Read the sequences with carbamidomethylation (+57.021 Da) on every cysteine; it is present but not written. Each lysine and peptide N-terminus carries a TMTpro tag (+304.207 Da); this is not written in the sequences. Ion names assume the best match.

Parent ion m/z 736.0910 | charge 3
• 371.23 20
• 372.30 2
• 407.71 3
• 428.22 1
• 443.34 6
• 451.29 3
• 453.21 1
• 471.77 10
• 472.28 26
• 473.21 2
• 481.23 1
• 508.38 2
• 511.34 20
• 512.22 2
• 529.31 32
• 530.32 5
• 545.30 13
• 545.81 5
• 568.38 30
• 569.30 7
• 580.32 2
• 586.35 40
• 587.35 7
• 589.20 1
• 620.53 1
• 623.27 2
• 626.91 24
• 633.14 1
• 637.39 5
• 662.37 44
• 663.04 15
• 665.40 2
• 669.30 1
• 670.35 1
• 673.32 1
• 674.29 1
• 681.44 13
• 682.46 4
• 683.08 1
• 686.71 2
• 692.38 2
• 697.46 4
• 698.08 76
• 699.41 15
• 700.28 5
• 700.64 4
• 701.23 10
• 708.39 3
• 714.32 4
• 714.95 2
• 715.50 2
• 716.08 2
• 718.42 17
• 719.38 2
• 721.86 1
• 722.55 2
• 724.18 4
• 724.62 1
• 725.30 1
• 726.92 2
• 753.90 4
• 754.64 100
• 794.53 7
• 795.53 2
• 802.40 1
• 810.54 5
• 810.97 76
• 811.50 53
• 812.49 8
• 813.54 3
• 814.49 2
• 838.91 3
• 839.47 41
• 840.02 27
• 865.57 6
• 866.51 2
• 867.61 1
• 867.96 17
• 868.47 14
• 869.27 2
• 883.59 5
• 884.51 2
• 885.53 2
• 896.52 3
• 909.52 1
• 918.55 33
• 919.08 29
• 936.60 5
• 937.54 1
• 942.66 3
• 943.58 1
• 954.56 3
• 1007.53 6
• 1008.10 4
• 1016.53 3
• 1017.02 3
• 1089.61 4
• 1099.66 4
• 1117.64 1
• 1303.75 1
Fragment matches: 371.23 (y3), 472.28 (y4), 529.31 (y5), 586.35 (y6), 699.41 (y7), 812.49 (y8), 883.59 (y9), 954.56 (y10), 1117.64 (y11), 885.53 (b6), 942.66 (b7), 471.77 (b7^2+), 1089.61 (b8), 545.30 (b8^2+), 626.91 (b9^2+), 662.37 (b10^2+), 698.08 (b11^2+), 754.64 (b12^2+), 810.97 (b13^2+), 839.47 (b14^2+), 867.96 (b15^2+), 918.55 (b16^2+), 1016.53 (b18^2+), 511.34 (y5-H2O), 568.38 (y6-H2O), 681.44 (y7-H2O), 794.53 (y8-H2O), 936.60 (y10-H2O), 1099.66 (y11-H2O), 1007.53 (b18-H2O^2+), 372.30 (y3 isotope), 473.21 (y4 isotope), 512.22 (y5-H2O isotope), 530.32 (y5 isotope), 587.35 (y6 isotope), 700.28 (y7 isotope), 813.54 (y8 isotope), 884.51 (y9 isotope), 937.54 (y10-H2O isotope), 943.58 (b7 isotope)
Peptide call: DPLALAGFYAAIIGGTPVR 99%
Modifications: only the fixed ones | Elemental formula: C97[13C]7H165N23[15N]2O27 | Species: Streptomyces formicae | Measured neutral mass: 2205.251 Da | Residues the ladder does not order: D1-A6, P17-V18

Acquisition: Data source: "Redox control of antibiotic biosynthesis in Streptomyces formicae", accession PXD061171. The analysed material came from Streptomyces formicae. Sample conditions: material: whole-cell biomass; medium: SFM agar; time: 5 days growth. Protease used: trypsin. Instrument: Orbitrap Eclipse, CID. MS2 resolution: low (0.5 m/z tolerance).